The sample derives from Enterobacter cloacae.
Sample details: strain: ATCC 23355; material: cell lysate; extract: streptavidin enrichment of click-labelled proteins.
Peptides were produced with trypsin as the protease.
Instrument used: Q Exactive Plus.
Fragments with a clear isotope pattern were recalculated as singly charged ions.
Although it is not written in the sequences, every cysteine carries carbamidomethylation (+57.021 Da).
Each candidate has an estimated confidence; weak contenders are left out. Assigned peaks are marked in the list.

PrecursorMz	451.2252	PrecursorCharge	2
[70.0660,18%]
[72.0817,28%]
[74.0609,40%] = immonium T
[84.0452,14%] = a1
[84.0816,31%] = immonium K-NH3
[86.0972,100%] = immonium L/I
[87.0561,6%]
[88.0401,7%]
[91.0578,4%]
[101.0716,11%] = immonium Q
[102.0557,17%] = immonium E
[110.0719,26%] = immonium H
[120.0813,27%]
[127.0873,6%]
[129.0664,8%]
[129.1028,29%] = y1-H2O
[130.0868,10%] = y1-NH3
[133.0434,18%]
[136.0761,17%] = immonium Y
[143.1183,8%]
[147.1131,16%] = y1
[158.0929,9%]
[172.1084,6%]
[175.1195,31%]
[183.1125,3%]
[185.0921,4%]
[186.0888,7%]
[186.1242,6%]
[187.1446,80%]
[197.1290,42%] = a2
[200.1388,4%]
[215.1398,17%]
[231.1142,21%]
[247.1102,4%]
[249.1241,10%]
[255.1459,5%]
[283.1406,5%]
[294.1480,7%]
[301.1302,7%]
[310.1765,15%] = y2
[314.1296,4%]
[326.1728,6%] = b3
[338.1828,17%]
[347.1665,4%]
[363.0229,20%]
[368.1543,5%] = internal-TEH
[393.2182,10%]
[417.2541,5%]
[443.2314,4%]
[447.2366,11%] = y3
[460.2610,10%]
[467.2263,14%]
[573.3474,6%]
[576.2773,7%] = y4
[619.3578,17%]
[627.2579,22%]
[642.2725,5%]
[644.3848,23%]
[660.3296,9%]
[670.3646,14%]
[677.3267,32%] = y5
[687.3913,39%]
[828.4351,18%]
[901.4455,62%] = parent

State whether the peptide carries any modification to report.
Yes. Modification list: cyclisation to pyroglutamate on the N-terminus.

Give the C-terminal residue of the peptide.
Lysine, symbol K.

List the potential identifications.
[Gln->pyro-Glu]-QITEHYK
Certainty: 0.99

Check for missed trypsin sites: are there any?
Missed cleavages: none.

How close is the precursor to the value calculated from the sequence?
Error in ppm: +1.9 (calculated m/z 451.2243).